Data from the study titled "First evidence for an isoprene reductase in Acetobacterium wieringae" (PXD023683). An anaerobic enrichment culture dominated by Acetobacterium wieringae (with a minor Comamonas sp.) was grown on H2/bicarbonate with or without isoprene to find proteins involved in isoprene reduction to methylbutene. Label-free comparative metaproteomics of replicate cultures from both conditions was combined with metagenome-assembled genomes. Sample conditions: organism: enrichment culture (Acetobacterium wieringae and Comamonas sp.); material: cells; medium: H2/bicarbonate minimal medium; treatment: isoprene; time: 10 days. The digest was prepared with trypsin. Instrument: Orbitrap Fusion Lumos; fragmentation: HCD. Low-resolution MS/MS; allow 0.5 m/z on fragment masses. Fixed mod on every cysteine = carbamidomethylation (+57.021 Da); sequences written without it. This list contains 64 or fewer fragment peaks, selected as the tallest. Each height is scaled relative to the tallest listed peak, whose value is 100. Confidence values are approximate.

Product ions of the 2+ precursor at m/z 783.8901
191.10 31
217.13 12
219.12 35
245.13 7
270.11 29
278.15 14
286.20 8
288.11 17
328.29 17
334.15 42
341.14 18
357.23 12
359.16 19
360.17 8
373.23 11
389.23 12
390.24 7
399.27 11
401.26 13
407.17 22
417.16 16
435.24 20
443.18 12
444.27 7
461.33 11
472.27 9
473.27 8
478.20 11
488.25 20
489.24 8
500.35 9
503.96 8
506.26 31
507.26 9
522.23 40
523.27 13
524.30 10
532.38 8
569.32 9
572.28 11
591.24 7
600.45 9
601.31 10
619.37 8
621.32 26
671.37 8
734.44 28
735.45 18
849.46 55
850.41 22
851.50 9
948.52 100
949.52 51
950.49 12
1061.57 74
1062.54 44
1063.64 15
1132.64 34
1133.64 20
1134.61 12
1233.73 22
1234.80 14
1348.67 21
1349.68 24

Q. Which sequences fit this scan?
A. FADTAIVDLVDEMK (99%)

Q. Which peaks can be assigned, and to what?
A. a_2+ 191.10, b_2+ 219.12, y_2+ 278.15, b_3+ 334.15, y_3-H2O+ 389.23, y_3+ or a_4+ 407.17, b_4-H2O+ 417.16, b_4+ 435.24, a_5+ 478.20, b_5-H2O+ 488.25, b_5+ 506.26, b_5+ isotope 507.26, y_4+ 522.23, y_4+ isotope 523.27, a_6+ 591.24, b_6-H2O+ 601.31, b_6+ 619.37, y_5+ 621.32, y_6+ 734.44, y_7+ 849.46, y_7+ isotope 850.41, y_8+ 948.52, y_8+ isotope 949.52, y_9+ 1061.57, y_9+ isotope 1062.54, y_10+ 1132.64, y_10+ isotope 1133.64, y_11+ 1233.73, y_11+ isotope 1234.80, y_12+ 1348.67

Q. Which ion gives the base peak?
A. The peak at m/z 948.52 is assigned to y_8+, which represents the last 8 residues (VDLVDEMK), charge 1+.

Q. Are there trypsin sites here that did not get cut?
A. No missed cleavages.

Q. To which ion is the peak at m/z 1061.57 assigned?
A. m/z 1061.57: y_9+, the last 9 residues (IVDLVDEMK), charge 1+.